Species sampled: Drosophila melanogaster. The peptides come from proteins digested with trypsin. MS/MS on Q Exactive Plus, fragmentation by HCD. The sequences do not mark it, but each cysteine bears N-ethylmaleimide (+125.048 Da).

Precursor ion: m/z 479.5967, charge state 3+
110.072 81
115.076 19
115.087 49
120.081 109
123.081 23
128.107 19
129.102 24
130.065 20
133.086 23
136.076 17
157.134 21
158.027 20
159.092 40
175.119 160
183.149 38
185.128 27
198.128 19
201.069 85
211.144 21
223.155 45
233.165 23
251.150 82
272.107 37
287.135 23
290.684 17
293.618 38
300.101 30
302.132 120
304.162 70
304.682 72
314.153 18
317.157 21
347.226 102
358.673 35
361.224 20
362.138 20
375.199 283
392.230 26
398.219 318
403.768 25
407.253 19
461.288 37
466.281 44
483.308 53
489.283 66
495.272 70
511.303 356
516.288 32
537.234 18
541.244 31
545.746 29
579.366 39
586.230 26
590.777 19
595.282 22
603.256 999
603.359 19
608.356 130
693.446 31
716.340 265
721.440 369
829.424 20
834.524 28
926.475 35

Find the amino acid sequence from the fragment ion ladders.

The 3+ precursor at m/z 479.5967 corresponds to a neutral mass of 1435.768 Da.

Reading from the C-terminal end, the y series starts at water plus a proton (19.018):
y1 175.119: +156.101 = R
y2 304.162: +129.043 = E
y3 375.199: +71.037 = A
y4 603.256: +228.057 = C(+125.05)
y5 716.340: +113.084 = L/I
y6 829.424: +113.084 = L/I
y7 926.475: +97.051 = P
From the last y ion up to MH+: 510.30 = an open gap

From the N-terminus, the b series, with one proton (1.007) as its origin:
b ion 398.219: +397.212 = an open gap
b ion 511.303: +113.084 = L/I
b ion 608.356: +97.053 = P
b ion 721.440: +113.084 = L/I
b ion 834.524: +113.084 = L/I

Together the steps give [397.212]LPLLCAER, with each open stretch written as its mass. Mass does not tell L from I, so L stands for either.

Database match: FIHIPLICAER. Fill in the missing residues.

Gap 397.212 -> FIH (397.211)
The peptide's calculated mass is 1435.765 Da.

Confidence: very high
Labelled peaks: 110.072 = imm H; 120.081 = imm F; 175.119 = y1; 183.149 = int. IP-CO; 211.144 = int. IP; 223.155 = int. IH-CO; 233.165 = a2; 251.150 = int. IH; 272.107 = int. CA-CO; 287.135 = y2-NH3; 293.618 = y4-NH3^2; 300.101 = int. CA; 302.132 = y4^2; 304.162 = y2; 304.682 = b5^2; 358.673 = y5^2; 361.224 = b6^2; 375.199 = y3; 398.219 = b3; 461.288 = int. IHIP; 483.308 = a4; 511.303 = b4; 586.230 = y4-NH3; 603.256 = y4; 608.356 = b5; 693.446 = a6; 716.340 = y5; 721.440 = b6; 829.424 = y6; 834.524 = b7; 926.475 = y7